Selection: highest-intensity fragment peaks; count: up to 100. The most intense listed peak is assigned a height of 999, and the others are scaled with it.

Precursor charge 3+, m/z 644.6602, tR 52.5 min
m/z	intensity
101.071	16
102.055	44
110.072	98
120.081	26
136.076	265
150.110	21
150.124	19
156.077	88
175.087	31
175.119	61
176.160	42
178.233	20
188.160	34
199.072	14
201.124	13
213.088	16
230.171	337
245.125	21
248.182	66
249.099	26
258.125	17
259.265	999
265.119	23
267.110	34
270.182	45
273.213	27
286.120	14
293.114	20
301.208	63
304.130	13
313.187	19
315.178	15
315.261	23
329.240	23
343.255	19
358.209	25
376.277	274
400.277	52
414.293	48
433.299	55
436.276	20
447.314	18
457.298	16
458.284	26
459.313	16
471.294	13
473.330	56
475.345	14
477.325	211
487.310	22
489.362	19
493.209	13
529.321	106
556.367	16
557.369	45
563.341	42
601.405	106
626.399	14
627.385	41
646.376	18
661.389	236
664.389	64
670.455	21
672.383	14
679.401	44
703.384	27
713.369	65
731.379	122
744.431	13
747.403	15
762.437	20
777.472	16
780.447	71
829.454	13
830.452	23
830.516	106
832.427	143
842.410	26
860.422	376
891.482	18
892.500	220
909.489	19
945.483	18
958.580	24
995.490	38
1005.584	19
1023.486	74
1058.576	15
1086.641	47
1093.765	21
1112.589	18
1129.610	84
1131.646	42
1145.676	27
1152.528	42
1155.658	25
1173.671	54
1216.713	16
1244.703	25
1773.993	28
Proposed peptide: [TMT6plex]-ALDDSEYETW[Oxidation]TK[TMT6plex], probability 90%
Molecular formula: C80[13C]8H132N16[15N]2O30 | Error: +1.1 ppm | Share of listed intensity explained: 44% | Backbone bonds with an ion: 10 of 11 | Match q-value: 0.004 | Protein match: Spore coat protein S (cotS, P46914) | Position in protein: 193-204 | Stretches of unproven order: D4-S5
Peak assignments: 102.055 immonium E; 136.076 immonium Y; 230.171 whole tag; 273.213 a1; 301.208 b1; 376.277 y1; 414.293 b2; 459.313 y2-H2O; 477.325 y2; 529.321 b3; 661.389 y3-H2O; 679.401 y3; 703.384 a5; 713.369 b5-H2O; 731.379 b5; 762.437 y4-H2O; 780.447 y4; 832.427 a6; 842.410 b6-H2O; 860.422 b6; 891.482 y5-H2O; 909.489 y5; 995.490 a7; 1023.486 b7; 1152.528 b8

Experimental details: The sample was taken from Bacillus subtilis PY79. Sample details: strain: PY79; material: mature spores; extract: high pH reversed-phase peptide fraction; fraction: 3. Proteolysis was carried out with trypsin. Instrument | Orbitrap Fusion.